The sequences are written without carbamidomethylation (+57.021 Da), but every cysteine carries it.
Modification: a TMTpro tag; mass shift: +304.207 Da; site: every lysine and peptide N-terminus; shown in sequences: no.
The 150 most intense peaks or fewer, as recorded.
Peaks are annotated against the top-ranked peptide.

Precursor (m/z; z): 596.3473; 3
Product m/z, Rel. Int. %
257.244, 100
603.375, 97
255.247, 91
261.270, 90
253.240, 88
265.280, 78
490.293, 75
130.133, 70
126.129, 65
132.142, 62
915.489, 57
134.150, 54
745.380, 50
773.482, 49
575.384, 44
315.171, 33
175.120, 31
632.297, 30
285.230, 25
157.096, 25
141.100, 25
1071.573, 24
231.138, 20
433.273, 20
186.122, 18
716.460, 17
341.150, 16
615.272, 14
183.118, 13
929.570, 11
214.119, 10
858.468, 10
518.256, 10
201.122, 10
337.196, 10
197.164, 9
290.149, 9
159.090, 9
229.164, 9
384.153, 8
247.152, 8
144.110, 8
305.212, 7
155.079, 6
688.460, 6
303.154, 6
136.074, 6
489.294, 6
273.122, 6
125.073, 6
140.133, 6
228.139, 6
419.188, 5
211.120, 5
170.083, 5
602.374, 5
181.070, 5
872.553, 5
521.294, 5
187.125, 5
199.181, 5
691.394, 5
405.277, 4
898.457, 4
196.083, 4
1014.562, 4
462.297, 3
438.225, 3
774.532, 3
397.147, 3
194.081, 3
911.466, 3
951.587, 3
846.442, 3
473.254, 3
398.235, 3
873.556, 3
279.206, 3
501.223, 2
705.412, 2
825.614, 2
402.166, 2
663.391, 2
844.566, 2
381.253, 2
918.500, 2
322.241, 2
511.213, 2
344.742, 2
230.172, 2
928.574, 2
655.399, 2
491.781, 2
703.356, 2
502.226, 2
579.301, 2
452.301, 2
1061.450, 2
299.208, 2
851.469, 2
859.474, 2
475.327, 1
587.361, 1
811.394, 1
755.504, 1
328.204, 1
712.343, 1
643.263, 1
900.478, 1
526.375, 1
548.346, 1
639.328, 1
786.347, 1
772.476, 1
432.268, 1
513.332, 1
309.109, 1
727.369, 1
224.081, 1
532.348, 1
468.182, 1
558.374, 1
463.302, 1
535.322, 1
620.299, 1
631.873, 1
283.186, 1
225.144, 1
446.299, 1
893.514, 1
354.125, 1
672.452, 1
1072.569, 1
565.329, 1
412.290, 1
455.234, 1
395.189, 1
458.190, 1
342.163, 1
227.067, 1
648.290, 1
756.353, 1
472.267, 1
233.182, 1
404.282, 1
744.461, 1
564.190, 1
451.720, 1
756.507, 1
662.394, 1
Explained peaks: 126.13 [reporter ion]; 130.13 [reporter ion]; 132.14 [reporter ion]; 134.15 [reporter ion]; 175.12 [y1+]; 214.12 [internal-GVG]; 273.12 [y2-NH3+]; 290.15 [y2+]; 305.21 [whole tag]; 402.17 [y3-NH3+]; 405.28 [a1+]; 419.19 [y3+]; 433.27 [b1+]; 458.19 [internal-NVED]; 462.30 [a2+]; 463.30 [a2+ iso1]; 490.29 [b2+]; 501.22 [y4-NH3+]; 518.26 [y4+]; 575.38 [a3+]; 603.38 [b3+]; 615.27 [y5-NH3+]; 632.30 [y5+]; 716.46 [b4+]; 727.37 [y6-H2O+]; 745.38 [y6+]; 773.48 [b5+]; 858.47 [y7+]; 859.47 [y7+ iso1]; 872.55 [b6+]; 873.56 [b6+ iso1]; 898.46 [y8-NH3+]; 915.49 [y8+]; 929.57 [b7+]; 1014.56 [y9+]; 1071.57 [y10+]; 1072.57 [y10+ iso1]
Putative peptide: QGLIGVGLINVEDR (99%)
PTMs: only the fixed ones | Molecular formula: C72[13C]7H136N20[15N]2O24 | Calculated monoisotopic mass: 1786.0273 Da | Mass error: -4.1 ppm | Backbone bonds with an ion: 13 of 13 | Observed mass: 1786.020 Da | Stretches of unproven order: none

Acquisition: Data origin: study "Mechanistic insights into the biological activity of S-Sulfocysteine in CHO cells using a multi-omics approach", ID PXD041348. Organism: Cricetulus griseus. Cleavage enzyme: trypsin. Spectra were acquired on timsTOF Pro.